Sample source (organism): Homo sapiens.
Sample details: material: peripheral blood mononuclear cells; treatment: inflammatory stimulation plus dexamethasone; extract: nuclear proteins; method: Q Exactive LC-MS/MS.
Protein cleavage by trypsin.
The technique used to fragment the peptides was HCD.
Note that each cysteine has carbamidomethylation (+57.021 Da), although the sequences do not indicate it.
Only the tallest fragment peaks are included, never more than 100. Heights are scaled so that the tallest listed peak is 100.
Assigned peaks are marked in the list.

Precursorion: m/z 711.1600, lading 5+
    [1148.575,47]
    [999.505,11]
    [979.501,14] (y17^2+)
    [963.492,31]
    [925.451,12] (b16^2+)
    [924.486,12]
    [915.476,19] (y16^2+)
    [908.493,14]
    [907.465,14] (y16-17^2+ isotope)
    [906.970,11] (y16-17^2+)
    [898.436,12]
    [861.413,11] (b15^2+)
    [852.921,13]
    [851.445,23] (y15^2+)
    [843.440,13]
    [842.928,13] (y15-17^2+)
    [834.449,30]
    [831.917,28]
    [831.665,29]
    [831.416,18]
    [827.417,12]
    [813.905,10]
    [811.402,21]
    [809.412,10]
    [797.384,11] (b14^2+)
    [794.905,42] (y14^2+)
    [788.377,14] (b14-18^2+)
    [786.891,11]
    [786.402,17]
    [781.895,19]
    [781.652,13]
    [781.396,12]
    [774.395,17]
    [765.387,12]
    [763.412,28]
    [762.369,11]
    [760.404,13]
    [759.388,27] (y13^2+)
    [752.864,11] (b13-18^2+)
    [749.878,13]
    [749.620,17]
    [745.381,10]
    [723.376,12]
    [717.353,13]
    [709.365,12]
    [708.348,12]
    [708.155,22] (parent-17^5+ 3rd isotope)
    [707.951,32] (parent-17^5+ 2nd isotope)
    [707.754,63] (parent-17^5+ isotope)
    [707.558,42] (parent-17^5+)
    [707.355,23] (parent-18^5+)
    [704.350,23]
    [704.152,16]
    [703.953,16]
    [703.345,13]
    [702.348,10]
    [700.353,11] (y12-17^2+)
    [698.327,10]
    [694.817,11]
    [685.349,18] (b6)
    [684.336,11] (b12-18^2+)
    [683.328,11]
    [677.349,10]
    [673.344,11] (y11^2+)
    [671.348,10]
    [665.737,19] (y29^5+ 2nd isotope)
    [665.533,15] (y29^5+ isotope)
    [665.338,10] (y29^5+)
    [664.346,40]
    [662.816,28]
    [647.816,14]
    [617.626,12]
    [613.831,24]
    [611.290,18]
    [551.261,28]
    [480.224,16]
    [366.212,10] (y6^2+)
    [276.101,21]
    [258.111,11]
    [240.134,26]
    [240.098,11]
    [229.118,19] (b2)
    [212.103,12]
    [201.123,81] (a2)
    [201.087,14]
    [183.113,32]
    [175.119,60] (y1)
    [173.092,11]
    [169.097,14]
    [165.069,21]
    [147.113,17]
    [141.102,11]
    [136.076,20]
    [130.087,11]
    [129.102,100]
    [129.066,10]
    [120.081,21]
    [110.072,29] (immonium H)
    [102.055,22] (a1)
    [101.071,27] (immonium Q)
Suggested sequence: EVAEKQEATRQDHAQQLATAAEEREASLRER picked at isotope +1
Conf.: 90%
Cleavages seen: 10 of 30 | Source protein: Nuclear mitotic apparatus protein 1 (NUMA1, Q14980) | Protein positions: 569-599 | Observed mass: 3550.764 Da (M+1 peak) | Order taken from the database: E1-V2, A3-Q6, E7-A14, T19-A20, A21-E25, A26-E30